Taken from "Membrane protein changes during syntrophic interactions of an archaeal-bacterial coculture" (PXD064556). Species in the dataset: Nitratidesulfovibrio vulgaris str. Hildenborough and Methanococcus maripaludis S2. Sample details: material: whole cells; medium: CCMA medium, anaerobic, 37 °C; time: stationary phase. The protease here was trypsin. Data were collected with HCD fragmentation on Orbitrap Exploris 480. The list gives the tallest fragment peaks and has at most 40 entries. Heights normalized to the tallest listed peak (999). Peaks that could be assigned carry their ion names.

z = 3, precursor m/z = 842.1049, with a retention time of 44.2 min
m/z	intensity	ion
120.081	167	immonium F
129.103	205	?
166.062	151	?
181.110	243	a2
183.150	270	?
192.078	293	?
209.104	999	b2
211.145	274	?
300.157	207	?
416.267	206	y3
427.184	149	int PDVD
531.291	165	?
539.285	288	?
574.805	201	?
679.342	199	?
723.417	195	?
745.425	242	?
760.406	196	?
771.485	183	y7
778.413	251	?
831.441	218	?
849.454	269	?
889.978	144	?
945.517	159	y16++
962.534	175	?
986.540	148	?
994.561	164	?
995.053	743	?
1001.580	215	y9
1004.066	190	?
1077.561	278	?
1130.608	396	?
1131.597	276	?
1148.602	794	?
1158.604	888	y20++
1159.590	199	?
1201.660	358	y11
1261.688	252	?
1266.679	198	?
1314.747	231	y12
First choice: AHPDVDWEFLLAETEGKVAQLR
How sure: 0.90
Backbone bonds with an ion: 7 of 21; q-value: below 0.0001; Taxon: Nitratidesulfovibrio vulgaris; Residues whose order the peaks leave open: A1-H2, P3-D6, W7-L10, A12-E13, T14-E15, G16-A19, Q20-R22